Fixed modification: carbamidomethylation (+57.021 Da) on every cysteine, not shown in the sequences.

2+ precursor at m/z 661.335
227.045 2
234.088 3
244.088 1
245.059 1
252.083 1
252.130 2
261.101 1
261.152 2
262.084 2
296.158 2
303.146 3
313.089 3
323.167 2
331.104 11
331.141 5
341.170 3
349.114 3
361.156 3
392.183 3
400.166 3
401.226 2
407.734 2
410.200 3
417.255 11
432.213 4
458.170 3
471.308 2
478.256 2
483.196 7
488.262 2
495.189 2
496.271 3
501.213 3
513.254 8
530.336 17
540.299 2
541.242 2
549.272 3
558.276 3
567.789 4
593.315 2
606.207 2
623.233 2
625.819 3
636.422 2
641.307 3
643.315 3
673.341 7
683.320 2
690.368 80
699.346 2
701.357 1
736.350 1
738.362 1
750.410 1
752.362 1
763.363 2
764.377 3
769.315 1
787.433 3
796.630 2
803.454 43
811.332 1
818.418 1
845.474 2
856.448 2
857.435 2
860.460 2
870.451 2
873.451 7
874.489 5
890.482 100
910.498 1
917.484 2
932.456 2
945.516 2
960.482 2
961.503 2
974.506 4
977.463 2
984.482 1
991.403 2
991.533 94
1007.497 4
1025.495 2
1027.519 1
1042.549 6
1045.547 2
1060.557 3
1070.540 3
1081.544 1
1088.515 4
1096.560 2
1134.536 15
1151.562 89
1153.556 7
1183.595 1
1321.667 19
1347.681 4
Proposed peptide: AVCTSICINKR
How sure: 0.99
Runners-up: n/a
PTMs: only the fixed ones | Elemental formula: C53H96N18O17S2 | Calculated mass: 1320.6642 Da | Explained intensity: 74% | Protein match: WAP four-disulfide core domain protein 6B (Wfdc6b, F6ULY1) | Species: Mus musculus | Stretches of unproven order: N9-R11
Peak labels: 234.088 is int(CT-CO); 262.084 is int(CT); 303.146 is a3; 331.104 is int(CTS-H2O); 331.141 is b3; 349.114 is int(CTS); 417.255 is y3; 496.271 is y8++; 501.213 is b5-H2O; 530.336 is y4; 625.819 is y10++; 673.341 is y5-NH3; 690.368 is y5; 803.454 is y6; 873.451 is y7-NH3; 890.482 is y7; 974.506 is y8-NH3; 991.533 is y8; 1134.536 is y9-NH3; 1151.562 is y9; 1321.667 is prec

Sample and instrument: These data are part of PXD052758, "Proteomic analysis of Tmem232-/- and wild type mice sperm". The material is from Mus musculus. Sample conditions: material: sperm from caudal epididymis; time: 8 weeks old; multiplexed genotypes: Tmem232 knockout and wild type. The protein sample was treated with trypsin for digestion. The experiment used timsTOF Pro as its mass spectrometer. The peak lists were processed by MaxQuant, which moves fragments of known charge to their 1+ m/z.